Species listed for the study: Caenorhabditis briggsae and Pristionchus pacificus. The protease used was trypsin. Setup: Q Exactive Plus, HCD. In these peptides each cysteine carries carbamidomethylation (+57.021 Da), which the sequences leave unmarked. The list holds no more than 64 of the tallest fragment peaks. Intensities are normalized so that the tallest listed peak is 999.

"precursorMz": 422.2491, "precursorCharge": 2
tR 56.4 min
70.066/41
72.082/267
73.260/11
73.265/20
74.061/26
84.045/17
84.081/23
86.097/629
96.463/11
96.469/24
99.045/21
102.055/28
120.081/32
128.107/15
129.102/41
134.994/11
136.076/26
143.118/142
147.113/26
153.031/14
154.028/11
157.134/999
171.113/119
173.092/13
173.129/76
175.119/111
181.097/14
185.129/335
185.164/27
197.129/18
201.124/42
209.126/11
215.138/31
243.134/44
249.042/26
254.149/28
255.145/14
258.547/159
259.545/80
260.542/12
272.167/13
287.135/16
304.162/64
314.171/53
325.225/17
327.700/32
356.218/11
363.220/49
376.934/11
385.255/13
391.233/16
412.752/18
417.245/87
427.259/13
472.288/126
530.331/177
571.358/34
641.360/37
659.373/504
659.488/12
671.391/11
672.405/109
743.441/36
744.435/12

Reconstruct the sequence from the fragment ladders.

Given a precursor m/z of 422.2491 and a charge of 2+, the neutral mass equals 842.484 Da.

The y ladder begins at 19.018 (water plus a proton) and is read from the C-terminus:
y1 175.119: +156.101 = R
y2 304.162: +129.043 = E
y3 417.245: +113.083 = L/I
y4 530.331: +113.086 = L/I
y5 659.373: +129.042 = E
MH+ exceeds the last y ion by 184.12, corresponding to tentatively A + L/I, order unknown

From a start of one proton (1.007), the b ions read from the N-terminal end:
b2 185.129: +184.122 = tentatively A + L/I, order unknown
b3 314.171: +129.042 = E
b4 427.259: +113.088 = L/I
The gap from the last b ion to the whole peptide (MH+, less water) is 398.22, which corresponds to a stretch of undetermined residues

Combined: <184.122>ELLER. These steps give only the mass of each gap. Read L as L or I.

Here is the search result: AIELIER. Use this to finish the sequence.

184.122 = AI (calculated 184.121)
Whole peptide: calculated 842.486 Da, measured 842.484.

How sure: fairly high
Alternative assignments: ALELLER (very low)
Annotated peaks, assuming the first:
84.045,imm(E-H2O)
86.097,imm(L/I)
102.055,imm(E)
157.134,a2
175.119,y1
185.129,b2
215.138,internal IE-CO
243.134,internal IE
287.135,y2-NH3
304.162,y2
314.171,b3
356.218,internal IEL
417.245,y3
427.259,b4
530.331,y4
641.360,y5-H2O
659.373,y5